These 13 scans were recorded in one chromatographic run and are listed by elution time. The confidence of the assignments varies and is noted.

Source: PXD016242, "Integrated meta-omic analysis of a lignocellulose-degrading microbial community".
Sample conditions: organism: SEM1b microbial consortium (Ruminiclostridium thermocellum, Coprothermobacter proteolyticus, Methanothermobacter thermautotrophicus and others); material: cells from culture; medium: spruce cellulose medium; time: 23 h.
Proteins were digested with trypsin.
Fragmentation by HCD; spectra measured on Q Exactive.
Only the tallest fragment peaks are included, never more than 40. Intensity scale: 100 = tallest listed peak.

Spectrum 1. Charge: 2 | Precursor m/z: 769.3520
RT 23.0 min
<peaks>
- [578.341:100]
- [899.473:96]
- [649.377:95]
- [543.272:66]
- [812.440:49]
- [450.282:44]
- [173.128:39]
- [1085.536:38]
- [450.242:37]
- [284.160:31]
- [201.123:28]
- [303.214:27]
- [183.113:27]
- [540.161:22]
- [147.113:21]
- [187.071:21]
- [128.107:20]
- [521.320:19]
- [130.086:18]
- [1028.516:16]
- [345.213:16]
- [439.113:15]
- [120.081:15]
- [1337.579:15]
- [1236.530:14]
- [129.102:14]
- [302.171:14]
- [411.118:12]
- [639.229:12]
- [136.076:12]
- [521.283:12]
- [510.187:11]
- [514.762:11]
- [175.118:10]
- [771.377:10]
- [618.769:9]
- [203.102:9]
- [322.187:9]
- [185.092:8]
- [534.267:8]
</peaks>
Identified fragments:
147.113	y(1)
303.214	y(2)
450.282	y(3)
521.320	y(4)
578.341	y(5)
649.377	y(6)
812.440	y(7)
899.473	y(8)
450.242	y(8)++
1028.516	y(9)
514.762	y(9)++
1085.536	y(10)
543.272	y(10)++
1236.530	y(11)
618.769	y(11)++
1337.579	y(12)
201.123	b(2)
302.171	b(3)
510.187	b(5)
639.229	b(6)
129.102	y(1)-H2O
130.086	y(1)-NH3
534.267	y(10)-H2O++
183.113	b(2)-H2O
284.160	b(3)-H2O
173.128	a(2)
185.092	internal-TT-H2O
187.071	internal-GE
203.102	internal-TT
411.118	internal-TTC[Trioxidation]G
439.113	internal-TC[Trioxidation]GE
120.081	imm F
136.076	imm Y
Assignment: VTTC[Trioxidation]GESYAGAFRK
Assignment confidence: probable, 90%
Close rivals: none found
Calculated monoisotopic mass: 1536.6879 Da
Error: +1.0 ppm

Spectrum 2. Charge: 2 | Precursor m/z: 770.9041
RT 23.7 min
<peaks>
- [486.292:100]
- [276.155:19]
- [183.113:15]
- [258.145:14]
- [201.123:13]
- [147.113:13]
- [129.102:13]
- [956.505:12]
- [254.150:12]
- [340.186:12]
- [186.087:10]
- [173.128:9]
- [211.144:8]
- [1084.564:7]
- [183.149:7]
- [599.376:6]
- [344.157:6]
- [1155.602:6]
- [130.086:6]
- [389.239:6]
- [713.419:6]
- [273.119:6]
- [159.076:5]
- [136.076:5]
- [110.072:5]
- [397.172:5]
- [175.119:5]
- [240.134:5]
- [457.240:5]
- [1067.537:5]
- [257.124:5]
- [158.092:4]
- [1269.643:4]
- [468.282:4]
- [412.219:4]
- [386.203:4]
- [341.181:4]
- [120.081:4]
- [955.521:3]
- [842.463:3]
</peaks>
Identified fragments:
147.113	y(1)
276.155	y(2)
389.239	y(3)
486.292	y(4)
599.376	y(5)
713.419	y(6)
842.463	y(7)
956.505	y(8)
1084.564	y(9)
1155.602	y(10)
1269.643	y(11)
201.123	b(2)
386.203	b(4)
457.240	b(5)
129.102	y(1)-H2O
130.086	y(1)-NH3
258.145	y(2)-H2O
468.282	y(4)-H2O
1067.537	y(9)-NH3
183.113	b(2)-H2O
254.150	b(3)-H2O
173.128	a(2)
158.092	internal-AN-CO
159.076	internal-SA
183.149	internal-IP-CO
186.087	internal-AN
211.144	internal-IP
257.124	internal-ANA
273.119	internal-SAN
340.186	internal-PLE
344.157	internal-SANA
Assignment: LSANAQNQ[Deamidated]NIPLEK
Assignment confidence: probable, 90%
Close rivals: none found
Calculated monoisotopic mass: 1539.7893 Da
Error: +2.8 ppm

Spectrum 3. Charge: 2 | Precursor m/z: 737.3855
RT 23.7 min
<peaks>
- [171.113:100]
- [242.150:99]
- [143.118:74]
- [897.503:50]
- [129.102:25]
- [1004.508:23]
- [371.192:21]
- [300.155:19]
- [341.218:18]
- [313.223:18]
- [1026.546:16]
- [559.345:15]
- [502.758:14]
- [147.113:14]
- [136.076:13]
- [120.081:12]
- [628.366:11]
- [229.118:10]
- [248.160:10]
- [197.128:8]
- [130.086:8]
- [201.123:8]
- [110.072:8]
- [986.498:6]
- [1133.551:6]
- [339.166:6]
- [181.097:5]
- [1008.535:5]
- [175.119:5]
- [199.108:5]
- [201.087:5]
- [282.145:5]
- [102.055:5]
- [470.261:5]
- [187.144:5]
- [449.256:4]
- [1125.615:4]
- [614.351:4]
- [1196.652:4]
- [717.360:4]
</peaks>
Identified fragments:
147.113	y(1)
248.160	y(2)
559.345	y(5)
1004.508	y(9)
502.758	y(9)++
1133.551	y(10)
171.113	b(2)
242.150	b(3)
341.218	b(4)
470.261	b(5)
129.102	y(1)-H2O
130.086	y(1)-NH3
986.498	y(9)-H2O
143.118	a(2)
313.223	a(4)
181.097	internal-PT-H2O
199.108	internal-PT
201.123	internal-VE-CO
229.118	internal-VE
282.145	internal-AVE-H2O
300.155	internal-AVE
102.055	imm E
Assignment: AVAVEP[Oxidation]TAC[Carbamidomethyl]PTLTK
Assignment confidence: unlikely, 35%
Close rivals: none found

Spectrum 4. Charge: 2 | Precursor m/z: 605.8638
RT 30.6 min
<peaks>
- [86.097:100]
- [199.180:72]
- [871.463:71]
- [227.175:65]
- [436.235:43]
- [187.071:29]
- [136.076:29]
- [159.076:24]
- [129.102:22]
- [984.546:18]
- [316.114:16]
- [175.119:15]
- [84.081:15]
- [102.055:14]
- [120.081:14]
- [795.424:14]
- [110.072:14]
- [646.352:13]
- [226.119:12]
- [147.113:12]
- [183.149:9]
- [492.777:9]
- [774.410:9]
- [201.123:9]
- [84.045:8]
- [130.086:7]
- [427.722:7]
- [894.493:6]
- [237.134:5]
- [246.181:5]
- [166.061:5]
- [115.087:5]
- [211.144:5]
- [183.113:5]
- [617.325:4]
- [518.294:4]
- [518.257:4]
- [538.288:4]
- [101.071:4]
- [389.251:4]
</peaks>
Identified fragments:
175.119	y(1)
389.251	y(3)
518.294	y(4)
646.352	y(5)
774.410	y(6)
871.463	y(7)
436.235	y(7)++
984.546	y(8)
492.777	y(8)++
227.175	b(2)
427.722	y(7)-NH3++
199.180	a(2)
183.149	internal-LP-CO
211.144	internal-LP
226.119	internal-PQ
84.045	imm Q-NH3
86.097	imm L/I
101.071	imm Q
Assignment: LILPQQQ[Deamidated]TIR
Assignment confidence: probable, 95%
Close rivals: none found
Calculated monoisotopic mass: 1209.7081 Da
Error: +4.1 ppm

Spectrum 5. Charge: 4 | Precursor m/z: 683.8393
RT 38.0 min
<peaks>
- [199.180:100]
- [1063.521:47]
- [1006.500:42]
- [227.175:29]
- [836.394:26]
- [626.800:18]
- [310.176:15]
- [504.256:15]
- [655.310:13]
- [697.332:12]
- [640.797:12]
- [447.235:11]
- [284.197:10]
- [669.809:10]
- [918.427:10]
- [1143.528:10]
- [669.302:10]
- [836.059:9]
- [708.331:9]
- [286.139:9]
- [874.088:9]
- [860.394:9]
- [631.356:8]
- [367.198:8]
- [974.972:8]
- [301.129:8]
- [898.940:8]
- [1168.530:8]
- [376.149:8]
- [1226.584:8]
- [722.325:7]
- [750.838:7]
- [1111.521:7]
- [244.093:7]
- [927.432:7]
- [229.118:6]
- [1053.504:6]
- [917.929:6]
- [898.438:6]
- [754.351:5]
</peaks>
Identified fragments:
310.176	y(2)
447.235	y(3)
631.356	y(5)
1063.521	y(8)
1226.584	y(9)
917.929	y(14)++
1053.504	y(17)++
1168.530	y(19)++
836.059	y(21)+++
227.175	b(2)
284.197	b(3)
199.180	a(2)
229.118	internal-LD
286.139	internal-D[Carbamidomethyl]L
301.129	internal-HY
754.351	internal-PYD[Carbamidomethyl]LAH
836.394	y(21)+++ isotope
918.427	y(14)++ isotope
Assignment: ILGLDDSALKDNNHYPYD[Carbamidomethyl]LAHYK
Assignment confidence: unlikely, 10%
Close rivals: ILGLDDSALKDNNHYPYDLAH[Carbamidomethyl]YK - unlikely, 10%; ILGLDDSALKDNNH[Carbamidomethyl]YPYDLAHYK - unlikely, 5%
The fragments leave the site open.

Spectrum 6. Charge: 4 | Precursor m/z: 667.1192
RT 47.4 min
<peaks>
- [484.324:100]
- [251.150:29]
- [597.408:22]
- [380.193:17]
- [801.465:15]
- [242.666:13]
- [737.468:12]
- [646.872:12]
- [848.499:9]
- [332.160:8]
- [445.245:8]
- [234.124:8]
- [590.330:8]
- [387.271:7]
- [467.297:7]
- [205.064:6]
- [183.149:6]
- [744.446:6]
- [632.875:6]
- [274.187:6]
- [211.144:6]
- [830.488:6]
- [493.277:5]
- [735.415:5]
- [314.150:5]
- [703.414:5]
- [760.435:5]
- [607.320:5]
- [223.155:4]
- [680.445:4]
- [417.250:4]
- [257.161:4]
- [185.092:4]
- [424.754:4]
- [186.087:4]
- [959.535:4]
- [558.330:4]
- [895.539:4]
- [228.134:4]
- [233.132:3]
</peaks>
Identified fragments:
274.187	y(2)
387.271	y(3)
484.324	y(4)
242.666	y(4)++
597.408	y(5)
744.446	y(6)
801.465	y(7)
959.535	y(9)
251.150	b(2)
380.193	b(3)
493.277	b(4)
607.320	b(5)
735.415	b(6)
848.499	b(7)
424.754	b(7)++
590.330	b(10)++
646.872	b(11)++
703.414	b(12)++
760.435	b(13)++
257.161	y(2)-NH3
467.297	y(4)-NH3
680.445	y(6)-CH4SO
737.468	y(7)-CH4SO
895.539	y(9)-CH4SO
830.488	b(7)-H2O
223.155	a(2)
183.149	internal-LP-CO
185.092	internal-PS
186.087	internal-NA
205.064	internal-GM[Oxidation]
211.144	internal-LP
228.134	internal-IN
314.150	internal-PSF-H2O
332.160	internal-PSF
445.245	internal-LPSF
558.330	internal-PSFLI
Assignment: LHEINKLPSFLINADGTGM[Oxidation]IPIVR as its M+1 isotope
Assignment confidence: probable, 95%
Close rivals: none found
Calculated monoisotopic mass: 2663.4469 Da

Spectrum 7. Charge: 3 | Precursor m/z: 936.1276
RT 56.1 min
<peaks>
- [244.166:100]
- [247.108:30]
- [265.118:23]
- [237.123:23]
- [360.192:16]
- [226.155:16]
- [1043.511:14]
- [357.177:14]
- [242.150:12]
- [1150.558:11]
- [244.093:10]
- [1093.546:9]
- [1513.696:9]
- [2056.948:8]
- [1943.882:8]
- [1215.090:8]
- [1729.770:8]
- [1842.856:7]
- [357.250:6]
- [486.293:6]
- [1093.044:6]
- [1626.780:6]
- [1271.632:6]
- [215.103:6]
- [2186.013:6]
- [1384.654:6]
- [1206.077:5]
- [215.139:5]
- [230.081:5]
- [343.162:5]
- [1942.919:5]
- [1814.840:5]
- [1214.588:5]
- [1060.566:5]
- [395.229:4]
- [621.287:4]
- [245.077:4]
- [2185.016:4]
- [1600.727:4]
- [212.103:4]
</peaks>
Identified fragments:
244.166	y(2)
357.250	y(3)
486.293	y(4)
1043.511	y(17)++
1093.044	y(18)++
1150.558	y(19)++
1214.588	y(20)++
265.118	b(2)
621.287	b(5)
226.155	y(2)-H2O
1206.077	y(20)-NH3++
247.108	b(2)-H2O
360.192	b(3)-H2O
237.123	a(2)
212.103	internal-PN
215.103	internal-DV
215.139	internal-TL
242.150	internal-LQ
244.093	internal-QD
245.077	internal-DE
343.162	internal-QDV
357.177	internal-LQD
1093.546	y(18)++ isotope
1215.090	y(20)++ isotope
Assignment: YTLQDVSEPNLYRDIFSYDEIPK as its M+1 isotope
Assignment confidence: probable, 90%
Close rivals: none found
Calculated monoisotopic mass: 2804.3545 Da

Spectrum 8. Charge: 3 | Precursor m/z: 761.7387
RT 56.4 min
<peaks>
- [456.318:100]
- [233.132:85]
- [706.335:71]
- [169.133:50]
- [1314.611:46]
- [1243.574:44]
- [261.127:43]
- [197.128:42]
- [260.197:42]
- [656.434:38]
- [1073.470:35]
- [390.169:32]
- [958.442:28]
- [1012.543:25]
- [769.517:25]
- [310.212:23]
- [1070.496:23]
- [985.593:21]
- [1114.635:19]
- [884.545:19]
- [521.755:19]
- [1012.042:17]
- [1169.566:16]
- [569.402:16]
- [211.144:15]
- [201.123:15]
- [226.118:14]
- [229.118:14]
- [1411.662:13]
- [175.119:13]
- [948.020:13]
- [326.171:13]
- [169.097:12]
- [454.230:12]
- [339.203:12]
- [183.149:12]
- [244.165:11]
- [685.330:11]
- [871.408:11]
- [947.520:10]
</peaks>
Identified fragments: no assignments
Assignment: unassigned

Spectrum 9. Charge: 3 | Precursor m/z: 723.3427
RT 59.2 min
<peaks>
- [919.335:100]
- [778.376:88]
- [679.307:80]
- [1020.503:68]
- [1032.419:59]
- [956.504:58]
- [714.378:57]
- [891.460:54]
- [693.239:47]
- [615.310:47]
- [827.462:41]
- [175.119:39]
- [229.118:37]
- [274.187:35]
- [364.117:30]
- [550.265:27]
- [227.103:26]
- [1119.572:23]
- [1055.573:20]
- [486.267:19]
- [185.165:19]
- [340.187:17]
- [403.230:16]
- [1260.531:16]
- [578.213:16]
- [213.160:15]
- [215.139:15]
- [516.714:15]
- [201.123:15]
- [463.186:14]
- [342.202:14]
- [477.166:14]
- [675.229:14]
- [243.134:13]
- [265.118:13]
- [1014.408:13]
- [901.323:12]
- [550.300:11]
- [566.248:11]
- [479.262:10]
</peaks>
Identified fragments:
175.119	y(1)
274.187	y(2)
403.230	y(3)
550.265	y(4)
679.307	y(5)
778.376	y(6)
891.460	y(7)
1119.572	y(9)
486.267	y(4)-CH4SO
615.310	y(5)-CH4SO
714.378	y(6)-CH4SO
827.462	y(7)-CH4SO
1055.573	y(9)-CH4SO
342.202	internal-LLD
Assignment: VDMVDDEELLDLVEM[Oxidation]EVR as its M+3 isotope
Assignment confidence: probable, 90%
Close rivals: none found
Calculated monoisotopic mass: 2163.9916 Da

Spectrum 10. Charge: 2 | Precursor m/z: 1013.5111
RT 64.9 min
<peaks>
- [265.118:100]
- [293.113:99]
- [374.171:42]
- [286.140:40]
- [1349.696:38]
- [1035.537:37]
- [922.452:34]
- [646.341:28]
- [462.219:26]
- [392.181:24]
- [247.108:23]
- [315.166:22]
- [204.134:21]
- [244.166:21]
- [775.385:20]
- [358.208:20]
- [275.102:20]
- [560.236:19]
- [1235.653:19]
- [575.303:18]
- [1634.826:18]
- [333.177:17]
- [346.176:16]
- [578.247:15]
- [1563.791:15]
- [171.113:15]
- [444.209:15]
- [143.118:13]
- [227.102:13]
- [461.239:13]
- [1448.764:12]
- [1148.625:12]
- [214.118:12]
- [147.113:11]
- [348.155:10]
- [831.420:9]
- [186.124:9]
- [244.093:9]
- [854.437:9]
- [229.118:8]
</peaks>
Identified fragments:
147.113	y(1)
204.134	y(2)
333.177	y(3)
462.219	y(4)
575.303	y(5)
646.341	y(6)
775.385	y(7)
922.452	y(8)
1035.537	y(9)
1148.625	y(10)
1235.653	y(11)
1349.696	y(12)
1448.764	y(13)
1563.791	y(14)
1634.826	y(15)
293.113	b(2)
392.181	b(3)
578.247	b(5)
186.124	y(2)-H2O
315.166	y(3)-H2O
444.209	y(4)-H2O
275.102	b(2)-H2O
374.171	b(3)-H2O
560.236	b(5)-H2O
265.118	a(2)
143.118	internal-VA-CO
171.113	internal-VA
214.118	internal-VN
286.140	internal-VAD
348.155	internal-FEA
461.239	internal-IFEA
Assignment: EYVADVNSIIFEAIEQ[Deamidated]GK
Assignment confidence: confident, 99%
Close rivals: none found
Calculated monoisotopic mass: 2024.9943 Da
Error: +6.6 ppm

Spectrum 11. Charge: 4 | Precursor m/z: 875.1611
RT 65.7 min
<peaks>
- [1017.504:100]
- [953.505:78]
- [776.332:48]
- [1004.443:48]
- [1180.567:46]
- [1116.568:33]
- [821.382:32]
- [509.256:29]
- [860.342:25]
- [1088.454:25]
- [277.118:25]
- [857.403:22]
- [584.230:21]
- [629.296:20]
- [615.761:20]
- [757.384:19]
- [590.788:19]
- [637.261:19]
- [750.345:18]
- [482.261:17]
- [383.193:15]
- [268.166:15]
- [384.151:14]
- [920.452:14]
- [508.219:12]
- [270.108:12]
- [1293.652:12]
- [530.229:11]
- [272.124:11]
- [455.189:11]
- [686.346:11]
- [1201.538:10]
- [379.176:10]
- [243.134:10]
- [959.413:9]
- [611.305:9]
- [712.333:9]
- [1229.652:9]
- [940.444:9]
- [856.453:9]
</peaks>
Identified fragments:
379.176	y(3)
508.219	y(4)
637.261	y(5)
750.345	y(6)
821.382	y(7)
920.452	y(8)
1017.504	y(9)
509.256	y(9)++
1180.567	y(10)
590.788	y(10)++
1293.652	y(11)
383.193	b(4)
482.261	b(5)
611.305	b(6)
1004.443	b(9)
686.346	y(6)-CH4SO
757.384	y(7)-CH4SO
856.453	y(8)-CH4SO
953.505	y(9)-CH4SO
1116.568	y(10)-CH4SO
1229.652	y(11)-CH4SO
243.134	internal-EL
268.166	internal-PVA
270.108	internal-DPG
277.118	internal-EF
384.151	internal-PGDN
455.189	internal-PGDNA
584.230	internal-PGDNAE
Assignment: LDPGVEMVM[Dioxidation]PGDNAEFEVELIYPVALEEGM[Oxidation]R
Assignment confidence: unlikely, 25%
Close rivals: LDPGVEM[Dioxidation]VMPGDNAEFEVELIYPVALEEGM[Oxidation]R - unlikely, 10%
The fragments leave the site open.

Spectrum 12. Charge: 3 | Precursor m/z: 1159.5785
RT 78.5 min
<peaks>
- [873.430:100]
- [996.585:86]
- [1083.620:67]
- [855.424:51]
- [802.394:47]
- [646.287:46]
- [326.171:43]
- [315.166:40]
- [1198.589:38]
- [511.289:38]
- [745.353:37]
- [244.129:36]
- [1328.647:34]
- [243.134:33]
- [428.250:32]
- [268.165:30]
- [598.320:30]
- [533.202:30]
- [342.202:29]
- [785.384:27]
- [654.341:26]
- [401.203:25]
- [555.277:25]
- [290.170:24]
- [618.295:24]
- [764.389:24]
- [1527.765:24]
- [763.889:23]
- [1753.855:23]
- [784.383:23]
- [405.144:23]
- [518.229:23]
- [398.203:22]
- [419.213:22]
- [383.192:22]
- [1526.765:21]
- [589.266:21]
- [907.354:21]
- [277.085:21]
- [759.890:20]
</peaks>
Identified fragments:
290.170	y(3)
419.213	y(4)
428.250	b(5)
802.394	b(9)
873.430	b(10)
1198.589	b(13)
1526.765	b(16)
401.203	y(4)-H2O
268.165	b(3)-H2O
511.289	b(6)-H2O
598.320	b(7)-H2O
784.383	b(9)-H2O
855.424	b(10)-H2O
1753.855	b(19)-H2O
244.129	internal-TAA
315.166	internal-TAAA
326.171	internal-PDI
342.202	internal-LVE
405.144	internal-GAM[Oxidation]E
555.277	internal-PDITQ
654.341	internal-PDITQV
1527.765	b(16) isotope
Assignment: ITAAATSGEAPDITQVGSTWTAAIGAM[Oxidation]EGALVELTG
Assignment confidence: possible, 55%
Close rivals: ITAAATSGEAPDITQVGSTW[Oxidation]TAAIGAMEGALVELTG - unlikely, 5%
The fragments leave the site open.

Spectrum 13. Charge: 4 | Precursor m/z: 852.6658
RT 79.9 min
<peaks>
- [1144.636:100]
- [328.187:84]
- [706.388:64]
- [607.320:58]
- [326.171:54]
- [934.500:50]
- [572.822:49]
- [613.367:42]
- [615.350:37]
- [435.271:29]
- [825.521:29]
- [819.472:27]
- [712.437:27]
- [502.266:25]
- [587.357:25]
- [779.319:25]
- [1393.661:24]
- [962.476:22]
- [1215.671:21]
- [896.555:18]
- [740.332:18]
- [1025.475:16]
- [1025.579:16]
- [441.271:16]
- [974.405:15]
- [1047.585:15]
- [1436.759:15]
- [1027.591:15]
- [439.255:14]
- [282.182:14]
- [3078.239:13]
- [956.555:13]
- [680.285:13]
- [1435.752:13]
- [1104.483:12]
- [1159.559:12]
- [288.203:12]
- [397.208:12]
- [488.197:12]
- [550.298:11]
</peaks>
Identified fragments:
740.332	y(6)
974.405	y(8)
328.187	b(3)
441.271	b(4)
Assignment: DVLLPEAEEGDILAILATGAYNYSM[Oxidation]SSNYNR as its M+2 isotope
Assignment confidence: possible, 60%
Close rivals: none found